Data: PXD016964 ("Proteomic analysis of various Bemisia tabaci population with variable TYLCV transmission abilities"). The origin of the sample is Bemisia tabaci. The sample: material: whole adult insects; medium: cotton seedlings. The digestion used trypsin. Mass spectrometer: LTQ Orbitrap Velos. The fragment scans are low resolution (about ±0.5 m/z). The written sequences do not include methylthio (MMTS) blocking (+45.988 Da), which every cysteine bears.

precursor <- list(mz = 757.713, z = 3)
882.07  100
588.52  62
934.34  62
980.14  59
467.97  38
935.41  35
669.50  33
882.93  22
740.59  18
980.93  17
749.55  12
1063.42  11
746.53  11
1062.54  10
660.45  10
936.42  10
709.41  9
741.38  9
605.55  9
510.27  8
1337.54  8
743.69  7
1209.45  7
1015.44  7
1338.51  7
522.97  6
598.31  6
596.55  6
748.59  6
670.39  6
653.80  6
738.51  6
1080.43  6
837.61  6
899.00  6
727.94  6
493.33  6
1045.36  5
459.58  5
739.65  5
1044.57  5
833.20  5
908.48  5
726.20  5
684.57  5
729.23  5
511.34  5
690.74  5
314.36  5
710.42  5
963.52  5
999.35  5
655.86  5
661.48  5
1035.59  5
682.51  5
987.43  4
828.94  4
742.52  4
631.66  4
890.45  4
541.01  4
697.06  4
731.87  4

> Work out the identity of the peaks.
934.34  y8
467.97  y8++
935.41  y8 13C
669.50  b11++
1063.42  b18++ or b9-NH3
1062.54  y9 or b9-H2O
660.45  b11-H2O++
709.41  y6 or b12-NH3++
605.55  b10++
1337.54  b11
1209.45  b10
1015.44  y17++
1338.51  b11 13C
598.31  b5
1080.43  b9
493.33  y4
908.48  b7
963.52  b16++
682.51  y12++
631.66  y11++

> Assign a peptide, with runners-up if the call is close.
- LQKVEYFTAEQPQSEFAQK - secure, 99%

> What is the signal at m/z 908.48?
At m/z 908.48: b7, corresponding to the first 7 residues (LQKVEYF), charge 1+.

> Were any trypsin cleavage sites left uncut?
Missed cleavage count: 1; located after K3.